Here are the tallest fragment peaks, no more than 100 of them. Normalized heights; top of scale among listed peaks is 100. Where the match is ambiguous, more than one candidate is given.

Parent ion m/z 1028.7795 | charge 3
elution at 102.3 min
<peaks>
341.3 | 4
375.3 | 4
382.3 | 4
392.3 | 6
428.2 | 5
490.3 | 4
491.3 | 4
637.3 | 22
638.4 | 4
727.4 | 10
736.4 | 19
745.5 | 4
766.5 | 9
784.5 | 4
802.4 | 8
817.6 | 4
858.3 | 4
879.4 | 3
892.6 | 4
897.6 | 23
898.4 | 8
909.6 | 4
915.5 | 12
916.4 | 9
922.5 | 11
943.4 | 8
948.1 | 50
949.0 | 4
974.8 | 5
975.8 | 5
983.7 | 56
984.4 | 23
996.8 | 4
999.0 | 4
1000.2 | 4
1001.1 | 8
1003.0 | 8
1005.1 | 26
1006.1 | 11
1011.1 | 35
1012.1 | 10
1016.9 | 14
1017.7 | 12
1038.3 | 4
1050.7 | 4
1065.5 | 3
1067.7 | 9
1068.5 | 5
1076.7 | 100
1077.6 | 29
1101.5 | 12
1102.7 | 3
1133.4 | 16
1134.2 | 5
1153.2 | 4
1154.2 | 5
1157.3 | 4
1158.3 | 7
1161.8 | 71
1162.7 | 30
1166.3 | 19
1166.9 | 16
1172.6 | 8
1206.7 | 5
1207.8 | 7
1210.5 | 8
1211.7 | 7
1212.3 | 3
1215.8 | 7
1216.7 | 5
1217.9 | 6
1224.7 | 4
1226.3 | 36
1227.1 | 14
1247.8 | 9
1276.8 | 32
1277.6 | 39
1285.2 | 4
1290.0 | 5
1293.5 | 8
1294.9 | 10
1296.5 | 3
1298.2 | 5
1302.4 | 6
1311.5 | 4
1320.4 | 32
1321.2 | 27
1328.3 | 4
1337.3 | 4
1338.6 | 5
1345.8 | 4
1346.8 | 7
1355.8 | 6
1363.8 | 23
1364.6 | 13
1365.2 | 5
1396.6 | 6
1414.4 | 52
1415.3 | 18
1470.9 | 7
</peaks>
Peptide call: EQTSSTEGLWATC[Carbamidomethyl]HGTQC[Carbamidomethyl]QWVFDNNK [0.99]
Monoisotopic mass: 3083.3138 Da
Mass error: +0.9 ppm
Bond coverage: 18 of 25
Residues the ladder does not order: E1-Q2, C13-T16, C18-Q19, N24-K26
Peaks accounted for: 375.3 = y3 | 490.3 = y4 | 637.3 = y5 | 736.4 = y6 | 922.5 = y7 | 1210.5 = y9 | 1338.6 = y10 | 897.6 = y14^2+ | 948.1 = y15^2+ | 983.7 = y16^2+ | 1076.7 = y17^2+ | 1133.4 = y18^2+ | 1161.8 = y19^2+ | 1226.3 = y20^2+ | 1276.8 = y21^2+ | 1320.4 = y22^2+ | 1363.8 = y23^2+ | 1414.4 = y24^2+ | 943.4 = y24^3+ | 1224.7 = b21^2+ | 1298.2 = b22^2+ | 1067.7 = y17-H2O^2+ | 428.2 = b4-H2O | 802.4 = b8-H2O | 915.5 = b9-H2O | 1101.5 = b10-H2O | 1172.6 = b11-H2O | 1166.3 = b20-H2O^2+ | 638.4 = y5 isotope | 1102.7 = b10-H2O isotope | 1211.7 = y9 isotope

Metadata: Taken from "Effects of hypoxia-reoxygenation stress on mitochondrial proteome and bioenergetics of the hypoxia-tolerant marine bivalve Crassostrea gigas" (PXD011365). The analysed material came from Magallana gigas. Sample details: material: gill mitochondria; extract: phosphoprotein-enriched mitochondrial proteins. Digestion protease: trypsin. The fragmentation method was CID. Fragments were measured at unit resolution, so match them within 0.5 m/z.